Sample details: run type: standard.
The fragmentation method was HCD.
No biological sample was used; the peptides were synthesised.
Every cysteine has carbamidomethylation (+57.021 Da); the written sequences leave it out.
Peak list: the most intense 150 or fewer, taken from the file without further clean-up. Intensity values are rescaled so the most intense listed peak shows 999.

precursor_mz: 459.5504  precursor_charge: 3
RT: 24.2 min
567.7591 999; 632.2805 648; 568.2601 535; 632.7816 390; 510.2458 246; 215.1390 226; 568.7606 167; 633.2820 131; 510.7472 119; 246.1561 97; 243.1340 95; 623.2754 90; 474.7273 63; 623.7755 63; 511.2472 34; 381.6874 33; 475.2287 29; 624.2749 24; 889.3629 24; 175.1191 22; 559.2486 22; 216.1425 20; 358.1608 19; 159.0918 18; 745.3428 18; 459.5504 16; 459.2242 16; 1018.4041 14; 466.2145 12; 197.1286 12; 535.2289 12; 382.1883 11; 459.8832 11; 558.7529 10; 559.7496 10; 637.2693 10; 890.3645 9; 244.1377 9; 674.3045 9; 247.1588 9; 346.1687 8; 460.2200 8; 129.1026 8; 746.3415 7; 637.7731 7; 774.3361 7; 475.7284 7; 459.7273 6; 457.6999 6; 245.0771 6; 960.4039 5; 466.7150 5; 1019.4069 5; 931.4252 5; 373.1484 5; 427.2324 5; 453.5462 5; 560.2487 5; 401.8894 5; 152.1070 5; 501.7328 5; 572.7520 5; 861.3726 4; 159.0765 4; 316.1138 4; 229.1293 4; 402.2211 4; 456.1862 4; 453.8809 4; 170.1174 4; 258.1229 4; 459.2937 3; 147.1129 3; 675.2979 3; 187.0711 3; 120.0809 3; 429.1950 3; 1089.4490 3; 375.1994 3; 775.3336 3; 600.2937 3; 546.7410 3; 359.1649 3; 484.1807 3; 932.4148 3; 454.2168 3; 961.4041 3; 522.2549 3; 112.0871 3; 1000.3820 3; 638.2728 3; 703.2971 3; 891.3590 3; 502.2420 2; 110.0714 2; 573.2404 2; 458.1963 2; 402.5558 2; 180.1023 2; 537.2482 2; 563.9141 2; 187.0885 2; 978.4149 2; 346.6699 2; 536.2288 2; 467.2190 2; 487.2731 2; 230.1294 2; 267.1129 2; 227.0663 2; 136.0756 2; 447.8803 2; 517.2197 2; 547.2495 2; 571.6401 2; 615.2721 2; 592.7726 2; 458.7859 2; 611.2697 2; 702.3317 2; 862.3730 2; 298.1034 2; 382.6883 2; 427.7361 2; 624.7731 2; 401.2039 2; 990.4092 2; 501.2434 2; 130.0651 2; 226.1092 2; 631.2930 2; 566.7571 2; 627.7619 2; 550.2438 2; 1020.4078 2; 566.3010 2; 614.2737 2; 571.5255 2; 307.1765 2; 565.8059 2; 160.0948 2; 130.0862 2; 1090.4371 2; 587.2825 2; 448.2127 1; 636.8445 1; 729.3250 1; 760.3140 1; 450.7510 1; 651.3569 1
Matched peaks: 112.0871 = immonium R-NH3; 159.0765 = internal DA-CO; 159.0918 = immonium W; 160.0948 = immonium W M+1; 175.1191 = y1; 187.0711 = internal DA; 215.1390 = a2; 216.1425 = a2 M+1; 227.0663 = internal ED-H2O; 229.1293 = y2-NH3; 230.1294 = internal AW-CO; 243.1340 = b2; 244.1377 = b2 M+1; 245.0771 = internal ED; 246.1561 = y2; 247.1588 = y2 M+1; 258.1229 = internal AW; 298.1034 = internal EDA-H2O; 316.1138 = internal EDA; 346.1687 = y5++; 346.6699 = y5++ M+1; 358.1608 = b3; 359.1649 = b3 M+1; 373.1484 = internal DAW; 375.1994 = y3; 381.6874 = y6++; 382.1883 = y6++ M+1; 382.6883 = y6++ M+2; 401.2039 = a4; 429.1950 = b4; 453.5462 = parent-H2O+++; 453.8809 = parent-H2O+++ M+1; 454.2168 = parent-H2O+++ M+2; 459.5504 = parent+++; 459.8832 = parent+++ M+1; 460.2200 = parent+++ M+2; 466.2145 = y7-NH3++; 466.7150 = y7-NH3++ M+1; 467.2190 = y7-NH3++ M+2; 474.7273 = y7++; 475.2287 = y7++ M+1; 475.7284 = y7++ M+2; 501.2434 = y8-H2O++; 510.2458 = y8++; 510.7472 = y8++ M+1; 511.2472 = y8++ M+2; 517.2197 = y4-H2O; 535.2289 = y4; 536.2288 = y4 M+1; 558.7529 = y9-H2O++; 559.2486 = y9-NH3++; 559.7496 = y9-NH3++ M+1; 560.2487 = y9-NH3++ M+2; 567.7591 = y9++; 568.2601 = y9++ M+1; 568.7606 = y9++ M+2; 587.2825 = a5; 615.2721 = b5; 623.2754 = y10-H2O++; 623.7755 = y10-H2O++ M+1; 624.2749 = y10-H2O++ M+2; 624.7731 = y10-H2O++ M+3; 632.2805 = y10++; 632.7816 = y10++ M+1; 633.2820 = y10++ M+2; 674.3045 = y5-NH3; 745.3428 = y6-NH3; 746.3415 = y6-NH3 M+1; 931.4252 = y7-NH3
Peptide candidates:
- LEDAWARCEAR 99%
PTMs: only the fixed ones | Formula: C57H89N19O19S | Theoretical neutral mass: 1375.6303 Da | Precursor mass error: -0.7 ppm | Stretches of unproven order: none